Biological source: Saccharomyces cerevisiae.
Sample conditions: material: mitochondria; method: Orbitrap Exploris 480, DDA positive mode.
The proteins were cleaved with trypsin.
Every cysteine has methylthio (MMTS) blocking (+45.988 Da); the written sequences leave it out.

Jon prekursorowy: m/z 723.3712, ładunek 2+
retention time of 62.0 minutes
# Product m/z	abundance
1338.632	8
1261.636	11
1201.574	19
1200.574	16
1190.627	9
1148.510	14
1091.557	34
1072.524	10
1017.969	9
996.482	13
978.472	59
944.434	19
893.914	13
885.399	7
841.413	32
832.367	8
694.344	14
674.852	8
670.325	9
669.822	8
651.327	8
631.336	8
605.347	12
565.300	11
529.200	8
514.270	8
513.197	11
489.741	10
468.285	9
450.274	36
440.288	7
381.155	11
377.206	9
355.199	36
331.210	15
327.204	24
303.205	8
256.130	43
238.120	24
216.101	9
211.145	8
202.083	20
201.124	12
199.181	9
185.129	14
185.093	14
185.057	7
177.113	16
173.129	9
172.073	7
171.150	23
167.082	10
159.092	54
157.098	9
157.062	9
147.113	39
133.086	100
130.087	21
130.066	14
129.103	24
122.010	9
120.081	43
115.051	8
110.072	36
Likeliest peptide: PSAVLHFEDFGVK
Reliability: 99%
Theoretical neutral mass: 1444.7351 Da
Mass error: -5.0 ppm
Explained intensity: 55%
Cleavages seen: 12 of 12
Peptide ends: one end was not made by the enzyme
Order not fixed by the main ion series: none
Fragment matches:
110.072  H immonium
120.081  F immonium
129.103  y1-H2O
130.087  y1-NH3
147.113  y1
157.098  a2
167.082  b2-H2O
185.093  b2
238.120  b3-H2O
256.130  b3
303.205  y3
327.204  a4
355.199  b4
440.288  a5
450.274  y4
468.285  b5
489.741  y8++
565.300  y5
605.347  b6
631.336  y11++
674.852  y12++
694.344  y6
841.413  y7
978.472  y8
996.482  b9
1091.557  y9
1190.627  y10
1200.574  b11
1201.574  b11 M+1